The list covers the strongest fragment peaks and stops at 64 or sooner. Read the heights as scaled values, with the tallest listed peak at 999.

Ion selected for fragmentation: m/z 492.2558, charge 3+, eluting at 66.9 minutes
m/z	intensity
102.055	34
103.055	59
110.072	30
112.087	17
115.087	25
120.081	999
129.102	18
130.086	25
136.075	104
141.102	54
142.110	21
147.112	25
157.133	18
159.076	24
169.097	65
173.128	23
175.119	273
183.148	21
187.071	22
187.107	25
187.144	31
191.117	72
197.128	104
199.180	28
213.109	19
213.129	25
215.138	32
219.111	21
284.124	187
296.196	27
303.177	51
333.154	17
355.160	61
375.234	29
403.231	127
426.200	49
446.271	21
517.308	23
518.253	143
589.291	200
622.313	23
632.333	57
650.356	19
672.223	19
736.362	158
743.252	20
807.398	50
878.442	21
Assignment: ITVPADAAFADVER (confidence 99%)
Modified residues: none
Molecular formula: C65H103N17O22
Error: -0.5 ppm
Bond coverage: 8 of 13
Fragment matches: 102.055 (E immonium), 112.087 (R-NH3 immonium), 120.081 (F immonium), 141.102 (internal-PA-CO), 159.076 (internal-AD-CO), 169.097 (internal-PA), 175.119 (y1), 187.071 (internal-AD), 187.144 (a2), 191.117 (internal-AF-CO), 197.128 (b2-H2O), 215.138 (b2), 219.111 (internal-AF), 284.124 (internal-PAD), 296.196 (b3-H2O), 355.160 (internal-PADA), 403.231 (y3), 426.200 (internal-PADAA), 518.253 (y4), 589.291 (y5), 622.313 (y12-NH3^2), 650.356 (b7-H2O), 736.362 (y6), 807.398 (y7), 878.442 (y8)

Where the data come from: Species sampled: Microbacterium sp. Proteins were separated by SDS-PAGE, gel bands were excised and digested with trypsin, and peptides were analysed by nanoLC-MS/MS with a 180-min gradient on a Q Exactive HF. Enzymatic digestion was performed using trypsin. The instrument was Q Exactive HF.